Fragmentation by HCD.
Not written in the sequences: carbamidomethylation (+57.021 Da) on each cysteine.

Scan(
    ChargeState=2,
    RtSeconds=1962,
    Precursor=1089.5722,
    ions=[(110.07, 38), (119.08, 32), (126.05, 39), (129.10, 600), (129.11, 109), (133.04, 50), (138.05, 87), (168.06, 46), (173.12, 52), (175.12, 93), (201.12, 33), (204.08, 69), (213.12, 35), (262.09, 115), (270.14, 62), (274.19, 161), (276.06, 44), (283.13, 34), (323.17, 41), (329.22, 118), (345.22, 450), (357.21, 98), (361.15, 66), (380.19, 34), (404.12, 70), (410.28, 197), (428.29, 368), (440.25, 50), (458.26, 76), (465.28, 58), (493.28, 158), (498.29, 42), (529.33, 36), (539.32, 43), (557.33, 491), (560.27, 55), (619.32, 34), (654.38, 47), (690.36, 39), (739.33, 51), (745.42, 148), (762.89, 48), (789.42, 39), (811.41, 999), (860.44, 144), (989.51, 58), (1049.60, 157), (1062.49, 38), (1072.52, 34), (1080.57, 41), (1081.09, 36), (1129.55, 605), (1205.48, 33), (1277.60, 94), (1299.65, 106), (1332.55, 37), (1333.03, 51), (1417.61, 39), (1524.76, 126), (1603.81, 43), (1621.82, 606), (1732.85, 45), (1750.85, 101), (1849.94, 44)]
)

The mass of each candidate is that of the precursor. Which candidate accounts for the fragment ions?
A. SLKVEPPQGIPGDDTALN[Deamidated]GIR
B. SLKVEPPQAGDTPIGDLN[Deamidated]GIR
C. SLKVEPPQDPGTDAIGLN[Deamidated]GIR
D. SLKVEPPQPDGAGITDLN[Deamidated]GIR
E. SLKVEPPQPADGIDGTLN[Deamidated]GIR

The answer is SLKVEPPQGIPGDDTALN[Deamidated]GIR, option A. b and y ions that find a matching peak: 17 for A, 13 for B, 13 for C, 14 for D and 13 for E.

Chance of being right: 99%
Labelled peaks:
345.22  y3
745.42  y7
860.44  y8
1129.55  y11
1299.65  y13
1524.76  y15
762.89  y15^2
1621.82  y16
811.41  y16^2
1750.85  y17
1849.94  y18
989.51  y19^2
329.22  b3
428.29  b4
557.33  b5
654.38  b6
1049.60  b10
1603.81  y16-18
1732.85  y17-18
410.28  b4-18
539.32  b5-18
529.33  a5
1080.57  precursor-18^2
323.17  internal PPQ
357.21  internal KVE
380.19  internal PPQG
493.28  internal PPQGI